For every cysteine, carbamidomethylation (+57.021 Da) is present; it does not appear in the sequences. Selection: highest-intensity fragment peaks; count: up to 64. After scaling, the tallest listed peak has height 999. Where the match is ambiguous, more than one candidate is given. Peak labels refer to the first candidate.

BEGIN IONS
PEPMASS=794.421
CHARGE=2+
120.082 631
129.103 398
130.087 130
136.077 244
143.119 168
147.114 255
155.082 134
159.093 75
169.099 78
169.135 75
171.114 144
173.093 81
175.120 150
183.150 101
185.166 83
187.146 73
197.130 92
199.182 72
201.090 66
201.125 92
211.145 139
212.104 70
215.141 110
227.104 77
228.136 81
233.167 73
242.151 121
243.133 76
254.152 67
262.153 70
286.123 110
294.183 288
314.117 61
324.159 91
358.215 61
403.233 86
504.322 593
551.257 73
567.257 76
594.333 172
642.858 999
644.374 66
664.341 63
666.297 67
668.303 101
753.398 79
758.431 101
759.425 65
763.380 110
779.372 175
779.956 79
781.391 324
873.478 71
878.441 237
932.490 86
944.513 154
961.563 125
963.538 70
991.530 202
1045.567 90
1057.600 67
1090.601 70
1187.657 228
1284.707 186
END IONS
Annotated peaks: 147.114: y1 +K, 294.183: y2 +F, 504.322: y4 +PL, 961.563: y8, 1090.601: y9 +E, 1187.657: y10 +P, 594.333: y10^2, 1284.707: y11 +P, 642.858: y11^2, 173.093: b2 +AT, 129.103: y1-H2O, 130.087: y1-NH3, 155.082: b2-H2O, 286.123: b3-H2O, 666.297: b7-H2O, 183.150: int(IP-CO), 187.146: int(TI-CO), 197.130: int(TI-H2O), 211.145: int(IP), 215.141: int(TI), 227.104: int(PE), 324.159: int(PPE), 358.215: int(PLF), 567.257: int(PPEGW), 120.082: immonium F, 159.093: immonium W
Top hit: ATMPPEGWTIPLFK 0.99
Matched intensity: 57%
Bond coverage: 8 of 13
Precursor neutral mass: 1586.827 Da

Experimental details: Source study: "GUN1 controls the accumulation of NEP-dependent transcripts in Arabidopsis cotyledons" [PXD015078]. The sample under study is from Arabidopsis thaliana. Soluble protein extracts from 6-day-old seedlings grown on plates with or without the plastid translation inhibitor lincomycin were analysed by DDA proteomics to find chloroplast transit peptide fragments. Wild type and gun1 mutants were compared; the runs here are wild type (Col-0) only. Conditions of this sample: strain: Col-0; genotype: wild type; material: seedlings (cotyledons); treatment: lincomycin; time: 6 days after sowing; extract: soluble protein fraction. Enzyme: trypsin. Run on Q Exactive.